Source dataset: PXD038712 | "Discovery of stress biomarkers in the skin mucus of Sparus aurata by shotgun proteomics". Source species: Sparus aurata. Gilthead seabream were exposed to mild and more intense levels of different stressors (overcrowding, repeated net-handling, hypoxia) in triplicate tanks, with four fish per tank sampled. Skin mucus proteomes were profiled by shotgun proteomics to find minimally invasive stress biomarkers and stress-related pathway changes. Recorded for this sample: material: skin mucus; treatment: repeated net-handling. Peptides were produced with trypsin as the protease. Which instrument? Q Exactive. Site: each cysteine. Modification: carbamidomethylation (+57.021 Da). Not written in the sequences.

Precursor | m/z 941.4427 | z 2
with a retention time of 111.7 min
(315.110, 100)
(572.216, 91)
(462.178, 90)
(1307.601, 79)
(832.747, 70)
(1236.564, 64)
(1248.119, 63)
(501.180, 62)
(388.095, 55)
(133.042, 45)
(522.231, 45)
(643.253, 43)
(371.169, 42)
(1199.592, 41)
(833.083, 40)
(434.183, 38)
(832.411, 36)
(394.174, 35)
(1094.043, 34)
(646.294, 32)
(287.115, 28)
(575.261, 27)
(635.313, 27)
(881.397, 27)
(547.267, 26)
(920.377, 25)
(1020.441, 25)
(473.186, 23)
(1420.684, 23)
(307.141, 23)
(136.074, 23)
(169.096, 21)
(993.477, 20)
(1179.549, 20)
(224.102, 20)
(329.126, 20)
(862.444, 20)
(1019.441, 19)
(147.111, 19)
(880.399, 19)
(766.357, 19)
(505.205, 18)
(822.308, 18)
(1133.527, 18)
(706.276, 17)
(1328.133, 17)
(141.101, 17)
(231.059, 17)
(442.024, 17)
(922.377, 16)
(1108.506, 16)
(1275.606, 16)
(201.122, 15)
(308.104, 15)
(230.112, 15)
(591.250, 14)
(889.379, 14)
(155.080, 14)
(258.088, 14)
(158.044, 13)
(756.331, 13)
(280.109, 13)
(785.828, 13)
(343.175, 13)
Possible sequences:
1. PGCFIAGADINMIQSCK - almost certain
Molecular formula: C79H128N22O25S3
Calculated monoisotopic mass: 1880.8583 Da
Precursor error: +6.7 ppm
Cleavages seen: 15 of 16
Protein's organism: Sparus aurata
Neutral mass: 1880.871 Da
Order not fixed by the main ion series: P1-G2
Explained peaks: 147.111 is y1, 307.141 is y2, 394.174 is y3, 522.231 is y4, 635.313 is y5, 766.357 is y6, 880.399 is y7, 993.477 is y8, 1108.506 is y9, 1179.549 is y10, 1236.564 is y11, 1307.601 is y12, 1420.684 is y13, 155.080 is b2, 315.110 is b3, 462.178 is b4, 575.261 is b5, 646.294 is b6, 889.379 is b9, 505.205 is y4-NH3, 287.115 is a3, 434.183 is a4, 547.267 is a5, 133.042 is immonium C(cam)